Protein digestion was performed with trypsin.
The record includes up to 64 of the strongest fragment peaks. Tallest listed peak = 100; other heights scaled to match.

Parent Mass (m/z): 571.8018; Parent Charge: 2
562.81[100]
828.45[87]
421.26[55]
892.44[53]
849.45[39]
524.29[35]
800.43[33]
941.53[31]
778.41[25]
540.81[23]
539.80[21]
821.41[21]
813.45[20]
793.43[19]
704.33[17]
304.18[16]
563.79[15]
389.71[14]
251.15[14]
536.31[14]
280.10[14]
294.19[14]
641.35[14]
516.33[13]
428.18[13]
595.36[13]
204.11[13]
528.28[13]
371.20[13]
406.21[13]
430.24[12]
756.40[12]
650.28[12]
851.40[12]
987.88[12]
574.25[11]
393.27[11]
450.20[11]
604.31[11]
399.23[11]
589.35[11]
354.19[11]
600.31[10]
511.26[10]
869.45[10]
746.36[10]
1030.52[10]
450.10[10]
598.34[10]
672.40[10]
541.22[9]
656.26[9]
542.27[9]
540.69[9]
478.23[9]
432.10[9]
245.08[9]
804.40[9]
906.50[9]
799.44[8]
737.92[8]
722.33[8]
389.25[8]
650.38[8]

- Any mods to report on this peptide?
  Yes, list oxidation on M9.

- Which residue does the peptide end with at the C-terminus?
  K, lysine.

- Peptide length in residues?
  Peptide length = 10 residues.

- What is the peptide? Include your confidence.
  HLAVLDEAM(+15.99)K
Confidence: 0.99

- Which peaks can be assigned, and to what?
  251.15 b(2) | 304.18 b(3)-H2O | 389.71 b(7)(2+) | 399.23 internal AVLD | 421.26 b(4) | 516.33 b(5)-H2O | 539.80 parent-CH4SO(2+) | 704.33 y(6)-H2O | 722.33 y(6) | 778.41 b(7) | 804.40 y(7)-NH3 | 821.41 y(7) | 828.45 y(8)-CH4SO | 849.45 b(8) | 892.44 y(8) | 941.53 y(9)-CH4SO

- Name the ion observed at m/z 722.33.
  The identity of the m/z 722.33 peak is y(6): the last 6 residues (LDEAMK), charge 1+.

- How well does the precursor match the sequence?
  Using the theoretical m/z of 571.7973, one obtains an error of +7.8 ppm.

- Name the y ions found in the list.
  y6, y7 and y8.